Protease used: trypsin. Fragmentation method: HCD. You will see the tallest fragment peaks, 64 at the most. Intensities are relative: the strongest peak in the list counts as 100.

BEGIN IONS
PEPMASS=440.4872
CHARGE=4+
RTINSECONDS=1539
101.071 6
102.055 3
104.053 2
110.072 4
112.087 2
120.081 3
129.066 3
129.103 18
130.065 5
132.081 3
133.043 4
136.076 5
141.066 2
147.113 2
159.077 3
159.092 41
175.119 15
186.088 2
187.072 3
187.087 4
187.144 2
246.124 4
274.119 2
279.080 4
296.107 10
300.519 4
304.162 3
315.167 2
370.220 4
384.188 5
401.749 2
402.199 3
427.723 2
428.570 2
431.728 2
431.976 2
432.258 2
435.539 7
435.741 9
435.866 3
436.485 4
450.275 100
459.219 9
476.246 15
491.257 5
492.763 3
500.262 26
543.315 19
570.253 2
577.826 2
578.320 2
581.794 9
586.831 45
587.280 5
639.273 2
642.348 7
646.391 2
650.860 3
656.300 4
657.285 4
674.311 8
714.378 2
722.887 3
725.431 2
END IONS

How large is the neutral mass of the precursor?
It is 1757.920 Da, since (m/z − 1.00728) × 4 gives that value.

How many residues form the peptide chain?
The peptide is 15 residues long.

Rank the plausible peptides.
KGESGQSWPRLTKER - very strong

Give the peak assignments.
450.28: y7^2
586.83: y9^2
159.09: imm W
543.32: y8^2
175.12: y1
459.22: b5
674.31: b7
642.35: y10-17^2
101.07: imm Q
587.28: b6
384.19: b4-18
246.12: int(SW-28)
657.29: b7-17
300.52: y7^3
656.30: b7-18
402.20: b4
102.06: imm E
722.89: y12^2
304.16: y2
650.86: y10^2
159.08: int(GE-28)
187.07: int(GE)
315.17: b3
714.38: y12-17^2
570.25: b6-17
578.32: y9-17^2
274.12: int(SW)
725.43: int(PRLTKE)
577.83: y9-18^2
432.26: y3
112.09: imm R-17
646.39: y5
186.09: int(GQ)
401.75: y6^2

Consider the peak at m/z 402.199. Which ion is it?
m/z 402.199 is labelled b4, which refers to the first 4 residues (KGES), charge 1+.

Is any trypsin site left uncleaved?
The count is 3, after K1, R10 and K13.

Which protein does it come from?
Prostaglandin E synthase 3 (PTGES3, Q15185), residues 79 to 93.

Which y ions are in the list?
y1, y2, y3, y5, y6, y7, y8, y9, y10 and y12.